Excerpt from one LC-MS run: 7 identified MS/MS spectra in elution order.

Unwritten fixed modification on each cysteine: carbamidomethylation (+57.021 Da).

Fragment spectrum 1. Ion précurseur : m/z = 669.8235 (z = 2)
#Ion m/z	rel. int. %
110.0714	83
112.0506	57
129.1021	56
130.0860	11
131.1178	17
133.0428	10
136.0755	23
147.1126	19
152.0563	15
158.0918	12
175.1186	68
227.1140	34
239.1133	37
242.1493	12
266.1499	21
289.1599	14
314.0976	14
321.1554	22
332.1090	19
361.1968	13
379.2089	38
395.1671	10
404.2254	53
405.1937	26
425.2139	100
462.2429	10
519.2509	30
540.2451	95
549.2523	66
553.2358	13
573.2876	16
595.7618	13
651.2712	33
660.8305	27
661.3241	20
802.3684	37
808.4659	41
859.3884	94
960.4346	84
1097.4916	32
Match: LQHTGPADDGATR
Posterior probability: 0.99
Modified residues: none
Ions assigned: imm(H) (110.0714), y1-NH3 (158.0918), y1 (175.1186), internal-HT (239.1133), b2 (242.1493), b3-H2O (361.1968), b3 (379.2089), y4 (404.2254), b4-H2O (462.2429), y5 (519.2509), y11-H2O++ (540.2451), y11++ (549.2523), y8 (802.3684), y9 (859.3884), y10 (960.4346), y11 (1097.4916)

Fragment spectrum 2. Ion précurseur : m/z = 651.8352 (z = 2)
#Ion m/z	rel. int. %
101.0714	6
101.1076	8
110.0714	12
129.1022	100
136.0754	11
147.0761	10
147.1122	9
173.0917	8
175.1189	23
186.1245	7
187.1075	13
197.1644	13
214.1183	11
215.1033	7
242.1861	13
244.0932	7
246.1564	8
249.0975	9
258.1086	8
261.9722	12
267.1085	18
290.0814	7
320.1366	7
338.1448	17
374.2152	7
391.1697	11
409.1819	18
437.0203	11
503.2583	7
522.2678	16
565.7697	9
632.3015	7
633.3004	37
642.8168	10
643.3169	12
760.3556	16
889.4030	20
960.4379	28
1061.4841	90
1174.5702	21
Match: KITAEQEEAQR
Posterior probability: 0.99
Modified residues: none
Ions assigned: imm(Q) (101.0714), a1 (101.1076), y1 (175.1189), b2 (242.1861), y3 (374.2152), y4 (503.2583), y5 (632.3015), precursor-NH3++ (643.3169), y6 (760.3556), y7 (889.4030), y8 (960.4379), y9 (1061.4841), y10 (1174.5702)

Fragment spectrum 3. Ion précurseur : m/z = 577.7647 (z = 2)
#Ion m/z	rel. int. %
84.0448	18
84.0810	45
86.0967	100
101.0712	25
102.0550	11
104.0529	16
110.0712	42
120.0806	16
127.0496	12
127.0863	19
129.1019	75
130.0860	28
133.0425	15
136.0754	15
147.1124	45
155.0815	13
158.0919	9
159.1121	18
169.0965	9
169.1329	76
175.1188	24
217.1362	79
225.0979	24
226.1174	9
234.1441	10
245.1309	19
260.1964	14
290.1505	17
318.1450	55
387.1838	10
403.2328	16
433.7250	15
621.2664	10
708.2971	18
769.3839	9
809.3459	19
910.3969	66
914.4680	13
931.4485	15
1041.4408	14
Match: IMTTSSEEEK
Posterior probability: 0.99
Modified residues: none
Ions assigned: imm(E-H2O) (84.0448), imm(K-NH3) (84.0810), imm(L/I) (86.0967), imm(E) (102.0550), imm(M) (104.0529), y1-H2O (129.1019), y1-NH3 (130.0860), y1 (147.1124), a2 (217.1362), b2 (245.1309), y3-H2O (387.1838), y5 (621.2664), y6 (708.2971), y7 (809.3459), y8 (910.3969), y9 (1041.4408)

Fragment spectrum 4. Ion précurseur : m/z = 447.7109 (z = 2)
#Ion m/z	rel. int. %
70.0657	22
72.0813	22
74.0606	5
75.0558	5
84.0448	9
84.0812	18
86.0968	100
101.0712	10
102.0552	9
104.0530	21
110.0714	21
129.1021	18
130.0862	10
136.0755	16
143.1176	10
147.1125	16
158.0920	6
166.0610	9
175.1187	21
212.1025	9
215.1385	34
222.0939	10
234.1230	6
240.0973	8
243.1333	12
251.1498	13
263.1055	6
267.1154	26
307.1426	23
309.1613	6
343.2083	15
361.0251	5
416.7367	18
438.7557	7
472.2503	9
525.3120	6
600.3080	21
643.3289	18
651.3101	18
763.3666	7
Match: MYQEPAR
Posterior probability: 0.99
Modified residues: none
Ions assigned: imm(P) (70.0657), imm(E-H2O) (84.0448), imm(Q) (101.0712), imm(E) (102.0552), imm(M) (104.0530), imm(Y) (136.0755), y1-NH3 (158.0920), y1 (175.1187), a2 (267.1154), y3 (343.2083), y4 (472.2503), y5 (600.3080), y6 (763.3666)

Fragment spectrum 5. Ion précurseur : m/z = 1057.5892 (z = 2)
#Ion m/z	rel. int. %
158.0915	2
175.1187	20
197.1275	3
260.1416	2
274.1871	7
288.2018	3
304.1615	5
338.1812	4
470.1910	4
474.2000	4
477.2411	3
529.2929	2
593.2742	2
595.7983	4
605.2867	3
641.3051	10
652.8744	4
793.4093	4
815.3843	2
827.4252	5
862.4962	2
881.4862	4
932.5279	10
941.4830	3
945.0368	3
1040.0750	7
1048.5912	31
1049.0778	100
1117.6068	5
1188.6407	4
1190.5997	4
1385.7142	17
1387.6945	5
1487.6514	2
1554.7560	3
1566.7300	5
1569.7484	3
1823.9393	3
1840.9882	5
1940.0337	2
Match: QPLTIQEVAPRPVGPQEVR
Posterior probability: 0.90
Modified residues: none
Ions assigned: y1-NH3 (158.0915), y1 (175.1187), internal-PV (197.1275), y2 (274.1871), y12++ (652.8744), b7-NH3 (793.4093), y8 (881.4862), y17++ (945.0368), precursor-H2O++ (1048.5912), precursor-NH3++ (1049.0778), y10-NH3 (1117.6068), y11-NH3 (1188.6407), b17 (1840.9882)

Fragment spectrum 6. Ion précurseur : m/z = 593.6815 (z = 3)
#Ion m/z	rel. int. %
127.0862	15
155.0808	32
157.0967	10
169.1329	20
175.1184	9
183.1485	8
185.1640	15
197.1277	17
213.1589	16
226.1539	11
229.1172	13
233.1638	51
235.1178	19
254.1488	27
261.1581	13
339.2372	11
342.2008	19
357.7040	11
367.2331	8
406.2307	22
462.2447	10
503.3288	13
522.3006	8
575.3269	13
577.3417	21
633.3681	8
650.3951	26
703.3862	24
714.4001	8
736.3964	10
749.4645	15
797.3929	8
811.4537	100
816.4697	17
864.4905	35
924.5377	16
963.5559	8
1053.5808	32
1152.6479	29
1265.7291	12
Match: FLGPVIVEIPHFAALR
Posterior probability: 0.99
Modified residues: none
Ions assigned: internal-GP-CO (127.0862), internal-GP (155.0808), internal-PV-CO (169.1329), y1 (175.1184), internal-VI-CO (185.1640), internal-PV (197.1277), internal-VI (213.1589), internal-VE (229.1172), a2 (233.1638), internal-PH (235.1178), internal-GPV (254.1488), b2 (261.1581), internal-IVE (342.2008), y6++ (357.7040), internal-LGPV (367.2331), y7++ (406.2307), y5 (577.3417), y11++ (633.3681), y6 (714.4001), y7 (811.4537), y8 (924.5377), y9 (1053.5808), y10 (1152.6479), y11 (1265.7291)

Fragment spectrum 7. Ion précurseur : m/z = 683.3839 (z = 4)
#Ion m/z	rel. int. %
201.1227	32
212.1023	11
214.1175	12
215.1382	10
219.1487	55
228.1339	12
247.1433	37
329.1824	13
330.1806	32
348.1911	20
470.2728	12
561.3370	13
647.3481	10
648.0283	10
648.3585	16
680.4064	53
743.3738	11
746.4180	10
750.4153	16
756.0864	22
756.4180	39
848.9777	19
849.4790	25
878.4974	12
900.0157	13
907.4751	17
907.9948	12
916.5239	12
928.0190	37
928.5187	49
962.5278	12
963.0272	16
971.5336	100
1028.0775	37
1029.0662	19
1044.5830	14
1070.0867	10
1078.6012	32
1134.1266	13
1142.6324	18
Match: FVTVQTISGTGALRVGASFLQRFFK
Posterior probability: 0.90
Modified residues: none
Ions assigned: internal-VT (201.1227), internal-TI (215.1382), a2 (219.1487), internal-VQ (228.1339), b2 (247.1433), internal-TVQ (329.1824), b3-H2O (330.1806), b3 (348.1911), y18+++ (648.0283), y18+++ iso1 (648.3585), y15++ (848.9777), y15++ iso1 (849.4790), y17++ (928.0190), y17++ iso1 (928.5187), y18-H2O++ (962.5278), y18-NH3++ (963.0272), y18++ (971.5336), y19++ (1028.0775), y20-NH3++ (1070.0867), y20++ (1078.6012), y21-NH3++ (1134.1266), y21++ (1142.6324)

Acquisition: Sample: Mus musculus. The digest was prepared with trypsin. Setup: Q Exactive Plus, HCD.